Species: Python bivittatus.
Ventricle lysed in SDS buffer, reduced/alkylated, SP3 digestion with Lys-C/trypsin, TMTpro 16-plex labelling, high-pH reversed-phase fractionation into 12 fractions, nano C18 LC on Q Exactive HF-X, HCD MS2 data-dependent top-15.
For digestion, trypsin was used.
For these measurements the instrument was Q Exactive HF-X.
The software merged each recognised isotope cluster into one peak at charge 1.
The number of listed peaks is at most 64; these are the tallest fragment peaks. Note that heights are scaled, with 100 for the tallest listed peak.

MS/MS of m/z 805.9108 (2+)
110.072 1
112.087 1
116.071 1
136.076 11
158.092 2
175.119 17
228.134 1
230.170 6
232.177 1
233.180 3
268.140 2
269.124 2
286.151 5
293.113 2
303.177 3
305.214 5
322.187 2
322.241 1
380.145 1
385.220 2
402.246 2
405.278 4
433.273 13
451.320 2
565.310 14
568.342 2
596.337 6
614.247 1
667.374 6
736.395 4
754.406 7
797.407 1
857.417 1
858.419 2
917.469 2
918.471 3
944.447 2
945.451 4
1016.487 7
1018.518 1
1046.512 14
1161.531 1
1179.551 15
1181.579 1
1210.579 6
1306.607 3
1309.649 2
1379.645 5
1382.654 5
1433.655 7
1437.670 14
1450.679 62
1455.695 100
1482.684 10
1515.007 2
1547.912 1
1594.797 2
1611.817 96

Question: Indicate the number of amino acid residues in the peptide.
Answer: It has 10 residues.

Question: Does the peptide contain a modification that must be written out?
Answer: Yes (a TMTpro tag on the N-terminus).

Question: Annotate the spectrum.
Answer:
* 112.087 = immonium R-NH3
* 136.076 = immonium Y
* 158.092 = y1-NH3
* 175.119 = y1
* 286.151 = y2-NH3
* 303.177 = y2
* 305.214 = whole tag
* 380.145 = internal SYE
* 385.220 = y3-NH3
* 402.246 = y3
* 405.278 = a1
* 433.273 = b1
* 565.310 = y4
* 568.342 = a2
* 596.337 = b2
* 667.374 = b3
* 736.395 = b4-H2O
* 754.406 = b4
* 857.417 = y6
* 917.469 = b5
* 944.447 = y7
* 1018.518 = a6
* 1046.512 = b6
* 1161.531 = y9-NH3

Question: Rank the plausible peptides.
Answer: (+304.21)-QYASYEYVQR
Chance of being right: 99%

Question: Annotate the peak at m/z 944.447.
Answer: mz=944.447; ion=y7; description=the last 7 residues (SYEYVQR), charge 1+

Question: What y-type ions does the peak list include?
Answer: y1, y2, y3, y4, y6 and y7.

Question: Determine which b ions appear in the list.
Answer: b1, b2, b3, b4, b5 and b6.